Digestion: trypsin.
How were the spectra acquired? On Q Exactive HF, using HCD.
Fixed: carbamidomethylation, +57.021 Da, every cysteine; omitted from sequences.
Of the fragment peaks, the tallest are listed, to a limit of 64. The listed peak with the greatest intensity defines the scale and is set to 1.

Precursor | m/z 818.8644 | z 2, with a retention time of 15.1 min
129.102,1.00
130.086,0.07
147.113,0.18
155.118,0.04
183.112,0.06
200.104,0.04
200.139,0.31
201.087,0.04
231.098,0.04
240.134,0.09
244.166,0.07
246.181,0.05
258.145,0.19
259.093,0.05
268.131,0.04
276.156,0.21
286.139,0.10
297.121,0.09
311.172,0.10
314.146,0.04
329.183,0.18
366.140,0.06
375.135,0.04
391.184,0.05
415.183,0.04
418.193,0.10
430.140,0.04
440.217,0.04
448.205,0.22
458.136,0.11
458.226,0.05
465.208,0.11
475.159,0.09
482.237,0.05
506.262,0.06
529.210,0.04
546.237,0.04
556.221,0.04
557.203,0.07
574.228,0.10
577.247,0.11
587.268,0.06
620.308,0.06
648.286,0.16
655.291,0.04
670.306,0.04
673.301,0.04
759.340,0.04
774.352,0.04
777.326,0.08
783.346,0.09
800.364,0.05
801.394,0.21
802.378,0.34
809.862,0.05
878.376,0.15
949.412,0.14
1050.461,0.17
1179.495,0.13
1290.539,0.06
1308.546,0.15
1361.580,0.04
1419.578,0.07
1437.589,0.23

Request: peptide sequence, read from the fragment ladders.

From precursor m/z 818.8644 and charge 2+, the neutral mass comes to 1635.714 Da.

For the y series, read from the C-terminus and start from water plus a proton (19.018):
y1 147.113: +128.095 = K
y2 276.156: +129.043 = E
y3 391.184: +115.028 = D
y4 448.205: +57.021 = G
y5 577.247: +129.042 = E
y6 648.286: +71.039 = A
y7 777.326: +129.040 = E
y8 878.376: +101.050 = T
y9 949.412: +71.036 = A
y10 1050.461: +101.049 = T
y11 1179.495: +129.034 = E
y12 1308.546: +129.051 = E
y13 1437.589: +129.043 = E
Delta (MH+ - last y): 199.13 = a mass that would fit A + K

Take a proton (1.007) as the start and read the b series from the N-terminus:
b2 200.139: +199.132 = a mass that would fit A + K
b3 329.183: +129.044 = E
b4 458.226: +129.043 = E
b5 587.268: +129.042 = E
b 1361.580: +774.312 = a gap, not read here
Remaining mass between the last b ion and MH+ - H2O: 257.13 = a mass that would fit A + W, or E + K, or R + T

Together the steps give [199.132]EEETATEAEGDEK, with each open stretch written as its mass.

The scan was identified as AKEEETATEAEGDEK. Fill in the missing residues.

199.132 Da is AK, whose residues add up to 199.132.
Whole peptide: calculated 1635.711 Da, measured 1635.714.

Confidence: 99%
Fragment ions: 129.102 y1-H2O, 130.086 y1-NH3, 147.113 y1, 183.112 b2-NH3, 200.139 b2, 201.087 int. EA, 231.098 int. ET, 258.145 y2-H2O, 259.093 int. EE, 276.156 y2, 311.172 b3-H2O, 329.183 b3, 391.184 y3, 440.217 b4-H2O, 448.205 y4, 458.226 b4, 577.247 y5, 587.268 b5, 648.286 y6, 670.306 b6-H2O, 777.326 y7, 783.346 y14^2+, 809.862 prec-H2O^2+, 878.376 y8, 949.412 y9, 1050.461 y10, 1179.495 y11, 1290.539 y12-H2O, 1308.546 y12, 1361.580 b13, 1419.578 y13-H2O, 1437.589 y13